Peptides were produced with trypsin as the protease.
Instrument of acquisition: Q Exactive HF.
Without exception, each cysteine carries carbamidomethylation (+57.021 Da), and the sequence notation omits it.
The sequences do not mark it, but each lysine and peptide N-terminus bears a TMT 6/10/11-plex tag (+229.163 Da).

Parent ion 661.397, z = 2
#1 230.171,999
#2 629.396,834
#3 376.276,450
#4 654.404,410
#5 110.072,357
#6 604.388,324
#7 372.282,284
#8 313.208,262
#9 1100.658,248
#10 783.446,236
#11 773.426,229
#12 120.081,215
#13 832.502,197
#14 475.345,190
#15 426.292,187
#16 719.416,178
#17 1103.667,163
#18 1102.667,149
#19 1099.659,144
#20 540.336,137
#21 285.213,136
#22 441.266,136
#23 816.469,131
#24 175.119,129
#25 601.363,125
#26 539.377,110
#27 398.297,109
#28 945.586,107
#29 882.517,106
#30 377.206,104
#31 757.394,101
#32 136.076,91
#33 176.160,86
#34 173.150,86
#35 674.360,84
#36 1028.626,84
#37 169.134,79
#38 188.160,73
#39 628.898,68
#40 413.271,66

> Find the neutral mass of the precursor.
1320.779 Da, the result of (m/z minus 1.00728) times 2.

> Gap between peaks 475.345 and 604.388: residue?
The step is 129.043; glutamate (E) has residue mass 129.043 and matches it.

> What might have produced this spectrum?
M[Oxidation]ILDEVK [0.99]

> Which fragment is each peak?
230.171 is intact tag | 376.276 is y1 | 377.206 is b1 | 426.292 is b2-CH4SO | 475.345 is y2 | 539.377 is b3-CH4SO | 604.388 is y3 | 629.396 is prec-CH4SO(2+) | 654.404 is b4-CH4SO | 719.416 is y4 | 783.446 is b5-CH4SO | 832.502 is y5 | 882.517 is b6-CH4SO | 945.586 is y6

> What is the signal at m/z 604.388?
mz=604.388; ion=y3; description=the last 3 residues (EVK), charge 1+

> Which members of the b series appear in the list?
b1.

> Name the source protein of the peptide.
Dystrophin (Dmd, P11531), residues 1478 to 1484.